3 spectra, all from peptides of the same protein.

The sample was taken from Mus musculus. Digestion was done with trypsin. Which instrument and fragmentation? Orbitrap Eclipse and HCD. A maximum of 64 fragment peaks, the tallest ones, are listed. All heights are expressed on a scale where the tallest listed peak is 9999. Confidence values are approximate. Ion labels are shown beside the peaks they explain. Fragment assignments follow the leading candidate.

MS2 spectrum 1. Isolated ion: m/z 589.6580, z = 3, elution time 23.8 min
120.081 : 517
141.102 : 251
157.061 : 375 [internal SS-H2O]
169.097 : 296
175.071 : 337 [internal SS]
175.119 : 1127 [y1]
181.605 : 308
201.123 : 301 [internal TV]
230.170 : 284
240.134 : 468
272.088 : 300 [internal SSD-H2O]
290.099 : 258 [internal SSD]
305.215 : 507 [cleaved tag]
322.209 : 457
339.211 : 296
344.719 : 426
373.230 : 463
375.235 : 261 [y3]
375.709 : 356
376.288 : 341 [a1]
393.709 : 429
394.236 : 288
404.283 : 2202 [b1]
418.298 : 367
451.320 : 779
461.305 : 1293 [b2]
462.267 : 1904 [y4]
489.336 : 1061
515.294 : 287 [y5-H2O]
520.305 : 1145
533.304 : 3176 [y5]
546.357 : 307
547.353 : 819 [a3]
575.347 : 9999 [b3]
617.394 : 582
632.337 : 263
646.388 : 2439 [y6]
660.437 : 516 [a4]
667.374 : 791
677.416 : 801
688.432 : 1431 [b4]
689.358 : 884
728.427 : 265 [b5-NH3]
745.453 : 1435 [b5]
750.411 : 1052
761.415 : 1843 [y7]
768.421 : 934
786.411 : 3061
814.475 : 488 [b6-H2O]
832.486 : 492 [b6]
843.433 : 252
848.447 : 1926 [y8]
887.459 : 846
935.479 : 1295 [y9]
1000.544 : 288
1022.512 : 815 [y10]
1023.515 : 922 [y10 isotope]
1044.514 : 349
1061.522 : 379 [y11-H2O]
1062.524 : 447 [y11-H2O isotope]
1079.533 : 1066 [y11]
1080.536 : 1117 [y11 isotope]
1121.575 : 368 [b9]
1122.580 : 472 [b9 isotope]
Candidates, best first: {"(+304.21)-VGNLGSSSDLASTVR": 0.99}

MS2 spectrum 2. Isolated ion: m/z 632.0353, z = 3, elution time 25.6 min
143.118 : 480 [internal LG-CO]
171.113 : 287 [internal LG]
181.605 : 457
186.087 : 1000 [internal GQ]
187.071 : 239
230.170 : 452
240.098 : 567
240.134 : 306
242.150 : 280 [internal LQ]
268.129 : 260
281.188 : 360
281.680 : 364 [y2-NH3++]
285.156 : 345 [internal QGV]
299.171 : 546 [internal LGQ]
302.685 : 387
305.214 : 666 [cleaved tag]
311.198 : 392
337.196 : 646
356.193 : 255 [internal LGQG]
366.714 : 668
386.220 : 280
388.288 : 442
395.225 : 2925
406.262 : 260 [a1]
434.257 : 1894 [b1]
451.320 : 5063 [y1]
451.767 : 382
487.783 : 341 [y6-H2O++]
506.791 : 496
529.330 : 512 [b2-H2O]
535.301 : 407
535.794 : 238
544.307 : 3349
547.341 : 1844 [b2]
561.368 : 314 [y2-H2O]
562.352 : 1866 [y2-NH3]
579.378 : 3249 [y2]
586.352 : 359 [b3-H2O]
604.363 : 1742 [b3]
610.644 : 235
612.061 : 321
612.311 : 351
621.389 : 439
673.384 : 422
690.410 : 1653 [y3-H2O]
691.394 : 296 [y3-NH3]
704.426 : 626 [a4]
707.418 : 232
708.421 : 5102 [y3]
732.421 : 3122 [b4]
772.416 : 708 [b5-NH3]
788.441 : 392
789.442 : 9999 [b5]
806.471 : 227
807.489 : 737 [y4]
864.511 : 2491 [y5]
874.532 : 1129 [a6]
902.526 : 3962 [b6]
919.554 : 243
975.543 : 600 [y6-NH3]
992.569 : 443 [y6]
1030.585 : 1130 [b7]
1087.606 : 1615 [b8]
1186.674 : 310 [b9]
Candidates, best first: {"(+304.21)-ELGQGLQGVEQK(+304.21)": 0.99}

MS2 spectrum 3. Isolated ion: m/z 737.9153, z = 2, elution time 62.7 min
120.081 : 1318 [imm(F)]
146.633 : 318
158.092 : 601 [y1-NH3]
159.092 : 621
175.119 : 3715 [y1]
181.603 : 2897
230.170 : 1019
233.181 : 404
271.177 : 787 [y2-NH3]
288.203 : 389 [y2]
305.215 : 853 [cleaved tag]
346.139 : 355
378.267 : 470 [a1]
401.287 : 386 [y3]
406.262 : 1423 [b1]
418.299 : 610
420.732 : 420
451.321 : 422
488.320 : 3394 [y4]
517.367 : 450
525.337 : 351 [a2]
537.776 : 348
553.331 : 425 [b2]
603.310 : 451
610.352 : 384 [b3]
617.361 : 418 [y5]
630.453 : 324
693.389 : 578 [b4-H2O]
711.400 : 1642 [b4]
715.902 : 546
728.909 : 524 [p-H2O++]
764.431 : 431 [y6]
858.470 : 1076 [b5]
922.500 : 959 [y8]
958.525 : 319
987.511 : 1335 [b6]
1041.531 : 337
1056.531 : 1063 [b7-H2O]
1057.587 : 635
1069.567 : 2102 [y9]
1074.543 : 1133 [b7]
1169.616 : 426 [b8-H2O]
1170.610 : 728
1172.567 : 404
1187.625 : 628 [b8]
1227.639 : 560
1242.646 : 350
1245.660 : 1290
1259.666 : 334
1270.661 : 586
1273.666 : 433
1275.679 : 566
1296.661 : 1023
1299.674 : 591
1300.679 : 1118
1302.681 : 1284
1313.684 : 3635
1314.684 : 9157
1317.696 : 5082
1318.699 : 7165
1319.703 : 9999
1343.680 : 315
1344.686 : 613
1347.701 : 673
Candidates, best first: {"(+304.21)-TFGTFESLLR": 0.99}

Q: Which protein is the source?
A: Cytoskeleton-associated protein 4 (Ckap4, Q8BMK4).

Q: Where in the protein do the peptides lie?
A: ELGQGLQGVEQK (129-140), TFGTFESLLR (147-156), VGNLGSSSDLASTVR (435-449).

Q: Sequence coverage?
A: The peptides cover 37 of the 575 residues, i.e. 6%.